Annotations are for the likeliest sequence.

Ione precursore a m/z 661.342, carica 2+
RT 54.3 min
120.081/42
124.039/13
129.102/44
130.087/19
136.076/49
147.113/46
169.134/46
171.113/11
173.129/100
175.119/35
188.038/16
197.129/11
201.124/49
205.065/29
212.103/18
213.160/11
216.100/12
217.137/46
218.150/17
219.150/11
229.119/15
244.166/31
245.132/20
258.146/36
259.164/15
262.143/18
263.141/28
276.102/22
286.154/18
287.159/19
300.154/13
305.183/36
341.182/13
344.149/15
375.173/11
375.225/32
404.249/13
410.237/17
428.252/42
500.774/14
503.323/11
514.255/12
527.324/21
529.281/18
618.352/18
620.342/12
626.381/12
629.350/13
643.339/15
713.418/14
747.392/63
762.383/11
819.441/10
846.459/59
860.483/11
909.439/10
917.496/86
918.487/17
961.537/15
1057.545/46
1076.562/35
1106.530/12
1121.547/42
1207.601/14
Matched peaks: 147.113 (y1 +K); 218.150 (y2 +A); 305.183 (y3 +S); 404.249 (y4 +V); 503.323 (y5 +V); 618.352 (y6 +D); 747.392 (y7 +E); 846.459 (y8 +V); 917.496 (y9 +A); 1121.547 (y11 +GM[Oxidation]); 201.124 (b2 +SL); 258.146 (b3 +G); 129.102 (y1-H2O); 130.087 (y1-NH3); 341.182 (b4-CH4SO); 173.129 (a2); 276.102 (internal-GM[Oxidation]A); 300.154 (internal-AVE); 375.173 (internal-GM[Oxidation]AV)
Best hit: SLGM[Oxidation]AVEDVVSAK
Posterior probability: 99%
Not ruled out: nothing close
Molecular formula: C55H96N14O21S
Calculated monoisotopic mass: 1320.6595 Da
Backbone bonds with an ion: 11 of 12
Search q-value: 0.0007
Order not shown by the fragments: S1-L2

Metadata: Digestion of the proteins employed trypsin. Acquisition instrument: Orbitrap Fusion Lumos.